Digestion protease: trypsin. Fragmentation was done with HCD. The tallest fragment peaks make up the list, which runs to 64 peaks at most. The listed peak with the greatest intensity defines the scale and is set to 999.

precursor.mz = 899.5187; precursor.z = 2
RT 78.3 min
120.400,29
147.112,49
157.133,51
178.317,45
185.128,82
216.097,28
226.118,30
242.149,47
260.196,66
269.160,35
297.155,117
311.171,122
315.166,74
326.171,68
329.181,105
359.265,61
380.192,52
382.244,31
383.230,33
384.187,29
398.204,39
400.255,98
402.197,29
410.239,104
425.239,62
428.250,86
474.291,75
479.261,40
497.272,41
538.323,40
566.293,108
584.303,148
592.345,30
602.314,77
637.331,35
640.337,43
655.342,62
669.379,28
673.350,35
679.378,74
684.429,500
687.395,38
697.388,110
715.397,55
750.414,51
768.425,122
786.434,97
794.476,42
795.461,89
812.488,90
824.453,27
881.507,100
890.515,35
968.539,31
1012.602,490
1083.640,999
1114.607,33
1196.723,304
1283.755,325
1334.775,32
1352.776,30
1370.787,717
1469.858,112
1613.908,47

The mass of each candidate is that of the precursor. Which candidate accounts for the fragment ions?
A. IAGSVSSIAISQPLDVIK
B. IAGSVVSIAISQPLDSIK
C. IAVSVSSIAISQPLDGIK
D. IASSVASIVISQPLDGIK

IAGSVSSIAISQPLDVIK, choice A.

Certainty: 99%
Explained peaks: 1083.640 y10, 1370.787 y13, 684.429 y6, 1012.602 y9, 1283.755 y12, 1196.723 y11, 584.303 b7-H2O, 311.171 b4-H2O, 768.425 b9-H2O, 1469.858 y14, 697.388 b8-H2O, 329.181 b4, 410.239 b5-H2O, 881.507 b10-H2O, 400.255 a5, 786.434 b9, 812.488 y7, 795.461 y7-NH3, 428.250 b5, 185.128 b2, 602.314 b7, 474.291 y4, 315.166 internal AGSV, 326.171 internal PLD, 260.196 y2, 425.239 internal PLDV, 359.265 y3, 715.397 b8, 157.133 a2, 147.112 y1, 242.149 b3, 1613.908 y16, 794.476 y7-H2O, 497.272 b6-H2O, 538.323 internal PLDVI, 890.515 p-H2O++, 1114.607 b12, 968.539 b11-H2O, 1352.776 y13-H2O, 226.118 internal QP, 216.097 internal SQ